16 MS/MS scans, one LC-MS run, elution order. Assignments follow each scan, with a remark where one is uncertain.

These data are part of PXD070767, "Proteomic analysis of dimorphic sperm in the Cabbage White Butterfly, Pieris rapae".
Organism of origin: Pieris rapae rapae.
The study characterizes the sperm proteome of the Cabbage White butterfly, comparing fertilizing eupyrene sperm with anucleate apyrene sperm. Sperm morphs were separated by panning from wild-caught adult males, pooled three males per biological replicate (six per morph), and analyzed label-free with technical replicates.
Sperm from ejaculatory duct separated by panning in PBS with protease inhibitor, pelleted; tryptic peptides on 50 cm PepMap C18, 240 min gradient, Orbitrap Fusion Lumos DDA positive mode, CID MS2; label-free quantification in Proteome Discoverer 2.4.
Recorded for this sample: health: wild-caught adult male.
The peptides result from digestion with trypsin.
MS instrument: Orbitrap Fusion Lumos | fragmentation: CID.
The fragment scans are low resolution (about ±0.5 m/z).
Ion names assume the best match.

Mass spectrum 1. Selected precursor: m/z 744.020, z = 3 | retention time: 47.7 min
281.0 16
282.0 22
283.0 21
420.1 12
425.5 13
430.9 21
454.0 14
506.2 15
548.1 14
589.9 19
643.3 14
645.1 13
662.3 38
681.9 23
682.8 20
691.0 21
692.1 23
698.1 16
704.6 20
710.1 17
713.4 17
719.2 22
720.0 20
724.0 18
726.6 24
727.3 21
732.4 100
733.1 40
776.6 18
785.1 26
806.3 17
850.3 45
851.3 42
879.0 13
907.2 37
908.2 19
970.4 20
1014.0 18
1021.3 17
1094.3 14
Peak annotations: 420.1 (y4); 548.1 (y5 +Q); 662.3 (y6 +N); 850.3 (y8 +TS); 691.0 (b13++); 785.1 (b15++ +TS); 970.4 (b18++ +NQE); 1014.0 (b19++ +S); 645.1 (y6-NH3); 681.9 (b13-H2O++); 732.4 (b14-H2O++ or y7-NH3)
Top hit: (cam)-TKSESGVEFTSGITSNQESGK, outside chance

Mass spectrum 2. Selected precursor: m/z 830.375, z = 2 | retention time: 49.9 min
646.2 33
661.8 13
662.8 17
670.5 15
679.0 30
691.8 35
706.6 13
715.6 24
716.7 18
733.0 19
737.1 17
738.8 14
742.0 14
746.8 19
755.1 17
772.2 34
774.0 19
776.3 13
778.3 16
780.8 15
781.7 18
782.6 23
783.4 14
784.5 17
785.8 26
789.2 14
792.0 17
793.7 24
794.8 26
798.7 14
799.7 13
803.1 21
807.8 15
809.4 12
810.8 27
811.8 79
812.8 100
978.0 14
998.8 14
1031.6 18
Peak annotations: 646.2 (y6); 691.8 (y12++)
Top hit: YLYDSAYHPDTGEK via the M+1 peak, uncertain

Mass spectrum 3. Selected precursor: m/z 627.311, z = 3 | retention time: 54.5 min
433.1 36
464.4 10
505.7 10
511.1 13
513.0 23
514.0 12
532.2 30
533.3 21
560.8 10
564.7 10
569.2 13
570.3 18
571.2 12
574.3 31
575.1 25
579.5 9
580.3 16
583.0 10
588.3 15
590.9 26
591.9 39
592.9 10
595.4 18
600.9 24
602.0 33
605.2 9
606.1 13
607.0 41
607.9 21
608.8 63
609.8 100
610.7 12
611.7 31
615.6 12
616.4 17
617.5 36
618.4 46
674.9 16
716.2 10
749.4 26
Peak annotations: 433.1 (y4); 532.2 (y5 +V); 574.3 (y11++); 609.8 (y12++ +A)
Top hit: FKGTVEAADGC(cam)LVVN(deam)GNK, uncertain; alternatively FKGTVEAADGC(cam)LVVNGN(deam)K, outside chance
The fragments leave the site open.

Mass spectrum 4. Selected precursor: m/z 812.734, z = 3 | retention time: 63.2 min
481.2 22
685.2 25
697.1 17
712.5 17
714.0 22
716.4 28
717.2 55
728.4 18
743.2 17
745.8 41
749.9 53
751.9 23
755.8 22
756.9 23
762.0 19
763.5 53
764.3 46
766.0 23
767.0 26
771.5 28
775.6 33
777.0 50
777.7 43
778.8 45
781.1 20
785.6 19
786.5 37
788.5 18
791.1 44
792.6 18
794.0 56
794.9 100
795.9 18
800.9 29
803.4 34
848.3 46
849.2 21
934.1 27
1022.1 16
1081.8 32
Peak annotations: 791.1 (y6); 848.3 (y7 +G); 481.2 (y8++ +I); 775.6 (y14++); 1081.8 (b20++); 785.6 (b15-H2O++); 849.2 (y7 M+1)
Top hit: GYRPGIELASDEADIGMKEEVR via the M+1 peak, outside chance

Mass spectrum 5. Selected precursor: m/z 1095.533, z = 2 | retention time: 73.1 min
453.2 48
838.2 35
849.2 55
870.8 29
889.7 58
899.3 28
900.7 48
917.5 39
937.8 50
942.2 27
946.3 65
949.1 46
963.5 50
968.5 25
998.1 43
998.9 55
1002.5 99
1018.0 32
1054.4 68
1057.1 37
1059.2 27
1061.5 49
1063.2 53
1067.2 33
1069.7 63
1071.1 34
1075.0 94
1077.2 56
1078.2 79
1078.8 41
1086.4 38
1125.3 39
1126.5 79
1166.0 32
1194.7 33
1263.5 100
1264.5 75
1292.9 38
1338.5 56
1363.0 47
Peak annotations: 849.2 (y7); 963.5 (y8 +N); 1126.5 (y9 +Y); 1263.5 (y10 +H); 917.5 (y15++); 1002.5 (y17++ +IG); 1059.2 (y18++ +N); 453.2 (b5); 942.2 (b17-H2O++ or b17-NH3++); 1264.5 (y10 M+1)
Top hit: ANIGPDMNLHYNLNGIYNR via the M+1 peak, secure
Elemental formula: C95H145N29O29S
Order not fixed by the main ion series: I3-G4, D6-L9, L13-R19

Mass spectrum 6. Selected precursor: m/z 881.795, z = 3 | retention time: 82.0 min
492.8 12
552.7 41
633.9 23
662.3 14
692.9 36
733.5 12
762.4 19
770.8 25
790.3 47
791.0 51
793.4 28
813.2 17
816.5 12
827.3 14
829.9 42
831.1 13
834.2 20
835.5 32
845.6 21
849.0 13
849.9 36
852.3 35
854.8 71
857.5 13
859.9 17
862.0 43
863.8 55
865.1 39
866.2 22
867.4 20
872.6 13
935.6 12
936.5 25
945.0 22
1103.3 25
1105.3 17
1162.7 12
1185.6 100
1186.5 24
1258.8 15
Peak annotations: 662.3 (y5); 733.5 (y6 +A); 1103.3 (y9 +PC(cam)L); 692.9 (y12++ +PIA); 854.8 (y15++ +PPE); 1185.6 (y21++); 935.6 (b8); 1258.8 (b11 +PPE); 770.8 (b14++ +PIA); 845.6 (y15-H2O++)
Top hit: IC(cam)PPKPIEPPEPIAPC(cam)LAIC(cam)IEK via the M+1 peak, probable
Elemental formula: C119H196N28O33S3
Order not fixed by the main ion series: I1-C2, P3-E8, P9-E11, P12-A14, P15-L17, I19-K23

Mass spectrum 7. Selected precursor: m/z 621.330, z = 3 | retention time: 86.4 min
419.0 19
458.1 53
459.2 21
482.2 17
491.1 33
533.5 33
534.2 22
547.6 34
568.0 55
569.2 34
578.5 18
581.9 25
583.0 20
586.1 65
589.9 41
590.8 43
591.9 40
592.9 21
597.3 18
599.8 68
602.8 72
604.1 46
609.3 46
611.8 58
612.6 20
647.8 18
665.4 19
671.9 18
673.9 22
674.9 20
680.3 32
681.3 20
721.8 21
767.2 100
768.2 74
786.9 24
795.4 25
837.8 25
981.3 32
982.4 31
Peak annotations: 419.0 (y3 +FPR); 680.3 (y5 +FN); 767.2 (y6 +S); 837.8 (y14++); 981.3 (b9); 491.1 (b9++); 547.6 (b10++ +I); 721.8 (b13++ +SFN); 795.4 (b14++ +F); 482.2 (b9-H2O++ or y12-H2O+++)
Top hit: VSVIHVTNMISFNFPR via the M+1 peak, favoured

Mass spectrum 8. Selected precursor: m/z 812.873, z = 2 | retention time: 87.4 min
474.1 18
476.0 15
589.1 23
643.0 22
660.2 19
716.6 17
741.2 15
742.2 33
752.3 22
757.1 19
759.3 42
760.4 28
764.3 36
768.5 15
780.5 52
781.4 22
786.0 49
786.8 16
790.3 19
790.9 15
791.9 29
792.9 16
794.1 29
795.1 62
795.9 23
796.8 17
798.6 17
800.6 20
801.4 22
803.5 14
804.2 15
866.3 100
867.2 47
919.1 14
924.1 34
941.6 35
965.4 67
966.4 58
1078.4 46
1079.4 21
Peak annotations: 474.1 (y3 +WLR); 589.1 (y4 +D); 752.3 (y5 +Y); 866.3 (y6 +N); 965.4 (y7 +V); 1078.4 (y8 +L); 476.0 (b4); 660.2 (b6 +AL); 759.3 (b7 +V); 741.2 (b7-H2O); 742.2 (b7-NH3); 867.2 (y6 M+1); 1079.4 (y8 M+1)
Top hit: MN(deam)NDALVNYDWLR, uncertain; alternatively MNN(deam)DALVNYDWLR, outside chance
The fragments leave the site open.

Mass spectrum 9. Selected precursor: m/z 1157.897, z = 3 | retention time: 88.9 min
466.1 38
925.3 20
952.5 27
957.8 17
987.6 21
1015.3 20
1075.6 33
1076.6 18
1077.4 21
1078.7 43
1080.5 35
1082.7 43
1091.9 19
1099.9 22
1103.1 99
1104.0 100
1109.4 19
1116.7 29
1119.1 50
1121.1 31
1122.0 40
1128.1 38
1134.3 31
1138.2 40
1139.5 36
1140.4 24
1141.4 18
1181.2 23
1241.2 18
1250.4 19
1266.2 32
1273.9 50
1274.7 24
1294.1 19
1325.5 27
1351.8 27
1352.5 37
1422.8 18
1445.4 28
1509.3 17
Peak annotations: 466.1 (y4); 1103.1 (y21++); 1273.9 (y24++ +NVQ); 1351.8 (y26++ +GV); 1509.3 (y28++ +EW); 925.3 (b8); 1138.2 (b10 +NV); 1266.2 (b11 +Q)
Top hit: LNPEEWGVNVQPYSGSPANFAVYTGVVEPHGR via the M+1 peak, uncertain

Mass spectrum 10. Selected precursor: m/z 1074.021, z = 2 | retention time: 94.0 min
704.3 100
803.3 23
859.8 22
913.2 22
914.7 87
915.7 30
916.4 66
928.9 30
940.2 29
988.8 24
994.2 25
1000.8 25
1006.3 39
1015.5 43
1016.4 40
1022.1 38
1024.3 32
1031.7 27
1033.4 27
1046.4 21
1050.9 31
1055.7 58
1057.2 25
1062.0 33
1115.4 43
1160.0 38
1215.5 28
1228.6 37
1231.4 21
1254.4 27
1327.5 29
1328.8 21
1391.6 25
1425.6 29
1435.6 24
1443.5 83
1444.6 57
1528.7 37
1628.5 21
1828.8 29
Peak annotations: 704.3 (y8); 803.3 (y9 +V); 916.4 (y10 +L); 1015.5 (y11 +V); 1228.6 (y13 +NV); 1528.7 (y15 +WN); 914.7 (y18++ +PSD); 1033.4 (b9); 1231.4 (b11 +VV); 1443.5 (b13 +LV); 1628.5 (b16 +GGA); 1115.4 (b10-NH3); 1327.5 (b12-NH3); 1425.6 (b13-H2O); 1444.6 (b13 M+1)
Top hit: DGFPSDWNNVVLVGGASN(deam)GIK, probable
Elemental formula: C95H143N25O32
From protein: alanine transaminase (PMACD_LOCUS13548, A0A821WRV3)
Order not fixed by the main ion series: D1-F3, P4-D6, W7-N8, G14-A16, S17-K21

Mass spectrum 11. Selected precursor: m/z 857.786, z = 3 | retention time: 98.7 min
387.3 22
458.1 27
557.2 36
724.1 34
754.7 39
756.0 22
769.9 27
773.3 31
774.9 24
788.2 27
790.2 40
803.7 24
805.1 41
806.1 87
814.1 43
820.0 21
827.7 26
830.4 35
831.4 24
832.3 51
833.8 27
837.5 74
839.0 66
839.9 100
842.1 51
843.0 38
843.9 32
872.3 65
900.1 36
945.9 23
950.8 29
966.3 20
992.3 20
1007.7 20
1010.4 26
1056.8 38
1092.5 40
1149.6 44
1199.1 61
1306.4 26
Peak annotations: 458.1 (y4); 557.2 (y5 +V); 773.3 (y7 +TD); 872.3 (y8 +V); 814.1 (b15++); 1056.8 (b20++); 1092.5 (b21++ +A); 1149.6 (b22++ +L); 1199.1 (b23++ +V); 756.0 (b14-H2O++); 387.3 (y3 or y7++); 1007.7 (y19++ or b19++)
Top hit: ALQEDPNSPLAQYTVAVTDVALVR via the M+1 peak, probable
Elemental formula: C113H184N30O38
Order not fixed by the main ion series: A1-V15, T18-D19

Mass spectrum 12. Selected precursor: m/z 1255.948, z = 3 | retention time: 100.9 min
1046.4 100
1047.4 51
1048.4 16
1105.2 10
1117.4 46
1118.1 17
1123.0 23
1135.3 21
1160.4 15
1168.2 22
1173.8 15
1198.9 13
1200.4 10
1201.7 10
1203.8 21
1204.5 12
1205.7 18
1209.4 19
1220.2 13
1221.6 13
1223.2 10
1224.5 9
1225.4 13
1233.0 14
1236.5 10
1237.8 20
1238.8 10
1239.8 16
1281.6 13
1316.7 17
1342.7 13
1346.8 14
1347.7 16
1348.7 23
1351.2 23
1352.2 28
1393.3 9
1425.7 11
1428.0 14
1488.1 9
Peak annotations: 1046.4 (y9); 1204.5 (y11 +SA); 1348.7 (y13 +GS); 1281.6 (b24++); 1117.4 (y10 or b20++); 1047.4 (y9 M+1)
Top hit: ESVYGSSYTVQNLATEYDLLLAGSSAPINTQSVC(cam)K, uncertain

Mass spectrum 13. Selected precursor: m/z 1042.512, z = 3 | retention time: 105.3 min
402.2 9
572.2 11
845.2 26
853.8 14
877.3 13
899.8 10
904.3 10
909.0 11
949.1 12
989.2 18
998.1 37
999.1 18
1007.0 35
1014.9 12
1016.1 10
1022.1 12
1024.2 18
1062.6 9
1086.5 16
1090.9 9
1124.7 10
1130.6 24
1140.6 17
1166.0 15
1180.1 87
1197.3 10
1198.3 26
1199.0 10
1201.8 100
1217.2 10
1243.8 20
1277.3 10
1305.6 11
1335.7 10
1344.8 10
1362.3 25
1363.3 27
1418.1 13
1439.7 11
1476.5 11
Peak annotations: 402.2 (y3 +NLR); 572.2 (y5 +GI); 845.2 (y8 +DGT); 1130.6 (y10 +WV); 1124.7 (y20++); 877.3 (b7); 998.1 (b17++); 1090.9 (b18++ +W); 1140.6 (b19++ +V); 1198.3 (b20++ +D); 1277.3 (b22++ +GT); 1305.6 (b23++ +G); 1362.3 (b24++ +I)
Top hit: KYEDLEVPC(cam)DDILAAYVWVDGTGINLR via the M+1 peak, probable
Elemental formula: C140H214N34O45S
From protein: glutamine synthetase (PIBRA_LOCUS3624, A0A9P0T4N0)
Order not fixed by the main ion series: K1-V7, P8-V17, G21-T22, N25-R27

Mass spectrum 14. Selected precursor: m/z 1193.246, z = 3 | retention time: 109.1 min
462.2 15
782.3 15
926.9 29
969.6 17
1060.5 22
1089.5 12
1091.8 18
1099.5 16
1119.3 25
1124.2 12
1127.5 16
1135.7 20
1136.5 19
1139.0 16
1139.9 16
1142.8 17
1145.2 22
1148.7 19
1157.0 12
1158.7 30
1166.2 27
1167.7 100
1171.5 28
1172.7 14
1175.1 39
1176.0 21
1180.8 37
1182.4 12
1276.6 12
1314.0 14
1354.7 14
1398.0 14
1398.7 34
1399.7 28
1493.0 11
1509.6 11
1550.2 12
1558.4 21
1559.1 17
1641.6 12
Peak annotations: 462.2 (y4); 1354.7 (y25++); 1398.0 (y26++ +S); 782.3 (b8); 1558.4 (b30++); 1099.5 (b23-H2O++)
Top hit: SPVSAIQVSPNNM(ox)EAVSAGTDGSC(cam)IIWDLVSLSR via the M+1 peak, uncertain; alternatively SPVSAIQVSPNN(deam)M(ox)EAVSAGTDGSC(cam)IIWDLVSLSR, outside chance; alternatively SPVSAIQVSPN(deam)NM(ox)EAVSAGTDGSC(cam)IIWDLVSLSR, outside chance; alternatively SLKPGSVDRNGRLEMNHVTMGDSGIYMC(cam)QAPR via the M+1 peak, outside chance

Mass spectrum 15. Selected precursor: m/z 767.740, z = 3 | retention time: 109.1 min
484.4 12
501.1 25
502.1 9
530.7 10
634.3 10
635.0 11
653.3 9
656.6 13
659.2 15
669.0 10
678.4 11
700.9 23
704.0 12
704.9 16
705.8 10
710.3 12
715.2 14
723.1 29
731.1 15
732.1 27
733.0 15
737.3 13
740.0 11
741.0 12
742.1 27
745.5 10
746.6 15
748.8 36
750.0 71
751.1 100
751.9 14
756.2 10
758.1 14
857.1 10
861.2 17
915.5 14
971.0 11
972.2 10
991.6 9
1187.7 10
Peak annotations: 659.2 (y6); 723.1 (y14++); 700.9 (b14++); 971.0 (b19++); 748.8 (b15-H2O++)
Top hit: LSSLVQDIISDTAGLQDAINAR via the M+1 peak, uncertain

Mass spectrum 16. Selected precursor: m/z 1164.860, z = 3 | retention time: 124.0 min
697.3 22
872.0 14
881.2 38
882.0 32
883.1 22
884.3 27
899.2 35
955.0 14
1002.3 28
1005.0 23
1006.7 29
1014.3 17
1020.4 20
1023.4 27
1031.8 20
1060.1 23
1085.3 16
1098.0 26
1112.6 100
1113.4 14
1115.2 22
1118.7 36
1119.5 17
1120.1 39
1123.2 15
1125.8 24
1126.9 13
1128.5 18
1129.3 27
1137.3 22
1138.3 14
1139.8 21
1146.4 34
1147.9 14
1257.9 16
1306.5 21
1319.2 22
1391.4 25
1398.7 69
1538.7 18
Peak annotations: 697.3 (y6); 1014.3 (y8 +MW); 1129.3 (y9 +D); 1391.4 (y11 +DF); 1538.7 (y12 +F); 1031.8 (y16++); 1319.2 (y21++); 1060.1 (b9); 1398.7 (b22++)
Top hit: ISN(deam)QEPWFGIEQEYTMFDFDMWPIGWPK, outside chance; alternatively ISNQEPWFGIEQEYTMFDFDMWPIGWPK via the M+1 peak, outside chance; alternatively ISNLEPWFGIEQEYTM(ox)FDFDMWPIGWPK, outside chance; alternatively ISNQ(deam)EPWFGIEQEYTMFDFDMWPIGWPK, outside chance